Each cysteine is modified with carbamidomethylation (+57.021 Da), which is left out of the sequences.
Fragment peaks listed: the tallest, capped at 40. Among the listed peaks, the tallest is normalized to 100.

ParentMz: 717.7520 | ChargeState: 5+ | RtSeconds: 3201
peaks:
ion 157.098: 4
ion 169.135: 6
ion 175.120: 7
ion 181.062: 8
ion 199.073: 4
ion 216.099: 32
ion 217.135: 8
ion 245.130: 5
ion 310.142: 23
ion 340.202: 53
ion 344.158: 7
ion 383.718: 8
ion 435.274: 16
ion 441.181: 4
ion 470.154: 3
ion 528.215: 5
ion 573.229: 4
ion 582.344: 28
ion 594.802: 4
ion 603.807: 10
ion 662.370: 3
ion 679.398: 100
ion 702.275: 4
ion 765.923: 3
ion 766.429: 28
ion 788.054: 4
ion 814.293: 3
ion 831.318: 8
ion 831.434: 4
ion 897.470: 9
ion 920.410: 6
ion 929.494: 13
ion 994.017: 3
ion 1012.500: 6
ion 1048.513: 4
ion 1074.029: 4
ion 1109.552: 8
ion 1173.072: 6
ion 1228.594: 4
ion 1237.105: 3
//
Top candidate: SQQNDEEPVATSQLLKPHTTSSPPDMSPFFLR, 0.90
PTMs: none; Chemical formula: C156H242N42O53S; Monoisotopic mass: 3583.7253 Da; Mass error: -0.5 ppm; Explained intensity: 83%; Cleavages seen: 14 of 31; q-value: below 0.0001; Precursor neutral mass: 3583.724 Da; Order taken from the database: S1-Q2, N4-D5, P8-S22, F30-L31
Ions assigned:
175.120	y1
199.073	b2-NH3
216.099	b2
217.135	internal-PF-CO
245.130	internal-PF
310.142	internal-PPD
340.202	y5^2
344.158	b3
383.718	y6^2
435.274	y3
441.181	internal-PPDM
528.215	internal-PPDMS
573.229	b5
582.344	y4
594.802	y10-H2O^2
603.807	y10^2
662.370	y5-NH3
679.398	y5
702.275	b6
766.429	y6
814.293	b7-NH3
831.318	b7
897.470	y7
1012.500	y8
1109.552	y9

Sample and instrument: Digestion enzyme: trypsin. MS/MS on Orbitrap Exploris 480, fragmentation by HCD.